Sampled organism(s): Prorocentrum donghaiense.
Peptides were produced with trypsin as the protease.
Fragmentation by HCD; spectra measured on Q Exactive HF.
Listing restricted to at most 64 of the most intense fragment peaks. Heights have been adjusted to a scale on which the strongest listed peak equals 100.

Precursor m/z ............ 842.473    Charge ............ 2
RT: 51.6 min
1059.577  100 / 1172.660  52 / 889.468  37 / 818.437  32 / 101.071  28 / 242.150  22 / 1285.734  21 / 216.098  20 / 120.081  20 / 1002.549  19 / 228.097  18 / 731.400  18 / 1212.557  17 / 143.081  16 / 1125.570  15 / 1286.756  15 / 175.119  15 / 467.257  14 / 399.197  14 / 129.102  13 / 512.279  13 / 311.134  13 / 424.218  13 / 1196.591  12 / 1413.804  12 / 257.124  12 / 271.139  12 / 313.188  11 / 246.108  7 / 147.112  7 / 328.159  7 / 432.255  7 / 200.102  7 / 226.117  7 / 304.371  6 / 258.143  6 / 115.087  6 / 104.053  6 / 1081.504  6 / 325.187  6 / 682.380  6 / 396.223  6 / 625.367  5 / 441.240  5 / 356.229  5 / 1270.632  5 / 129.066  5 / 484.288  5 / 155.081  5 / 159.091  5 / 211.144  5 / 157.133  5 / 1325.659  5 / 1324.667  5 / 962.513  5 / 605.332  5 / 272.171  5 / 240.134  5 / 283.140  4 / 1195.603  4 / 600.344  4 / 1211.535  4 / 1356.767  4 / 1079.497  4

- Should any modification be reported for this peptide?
  None.

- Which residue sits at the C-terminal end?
  R = arginine.

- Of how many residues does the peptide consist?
  Number of residues: 18.

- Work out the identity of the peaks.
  {"y1 +R": 175.12, "y4 +SVA": 432.26, "y7 +GLE": 731.40, "y8 +S": 818.44, "y9 +A": 889.47, "y10 +L": 1002.55, "y11 +G": 1059.58, "y12 +L": 1172.66, "y13 +L": 1285.73, "y14 +A": 1356.77, "y15 +G": 1413.80, "b2 +AA": 143.08, "b3 +Q": 271.14, "b4 +G": 328.16, "b5 +A": 399.20, "b6 +L": 512.28, "b7 +L": 625.37, "b8 +G": 682.38, "b4-NH3": 311.13, "a2": 115.09, "a6": 484.29, "int(GA)": 129.07, "int(AQ)": 200.10, "int(ASG)": 216.10, "int(SGL-H2O)": 240.13, "int(GAL)": 242.15, "int(AQG)": 257.12, "int(SGL)": 258.14, "immonium Q": 101.07}

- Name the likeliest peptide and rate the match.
  AAQGALLGLASGLESVAR [99%]

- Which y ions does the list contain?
  y1, y4, y7, y8, y9, y10, y11, y12, y13, y14 and y15.

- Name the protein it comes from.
  Uncharacterized protein (PCOR1329_LOCUS64858, A0ABN9WC31, Prorocentrum cordatum), residues 126 to 143.